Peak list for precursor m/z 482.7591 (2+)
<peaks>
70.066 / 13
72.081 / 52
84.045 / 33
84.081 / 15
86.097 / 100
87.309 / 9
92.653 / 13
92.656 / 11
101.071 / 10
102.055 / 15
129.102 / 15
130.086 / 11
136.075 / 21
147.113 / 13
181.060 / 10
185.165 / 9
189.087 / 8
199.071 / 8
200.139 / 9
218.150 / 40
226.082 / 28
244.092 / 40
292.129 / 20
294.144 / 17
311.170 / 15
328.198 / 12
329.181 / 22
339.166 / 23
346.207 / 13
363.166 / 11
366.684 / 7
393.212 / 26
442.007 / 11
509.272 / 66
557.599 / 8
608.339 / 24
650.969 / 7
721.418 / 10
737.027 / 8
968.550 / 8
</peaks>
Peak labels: imm. L/I 86.097; y4 509.272; imm. V 72.081; b2 244.092; y2 218.150; imm. E-18 84.045; b2-18 226.082; y5 608.339; b3-18 339.166; a3 329.181; imm. Y 136.075; YQ internal 292.129; y1-18 129.102; a1 102.055; imm. K-17 84.081; y3 346.207; y1 147.113; y3-18 328.198; y1-17 130.086; YQA internal 363.166; imm. Q 101.071; y6 721.418; y2-18 200.139
Call: ENLVYQAK (prob. 99%)
Modifications: none
Chemical formula: C43H69N11O14
Theoretical neutral mass: 963.5025 Da
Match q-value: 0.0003
Precursor neutral mass: 963.504 Da
Order not fixed by the main ion series: E1-N2

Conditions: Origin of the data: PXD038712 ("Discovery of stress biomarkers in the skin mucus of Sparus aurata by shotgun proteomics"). The sample was prepared from Sparus aurata. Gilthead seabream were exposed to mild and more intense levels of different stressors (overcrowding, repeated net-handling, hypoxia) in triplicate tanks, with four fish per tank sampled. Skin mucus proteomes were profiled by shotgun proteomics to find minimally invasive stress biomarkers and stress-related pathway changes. Digest: trypsin. Instrument of acquisition: Q Exactive.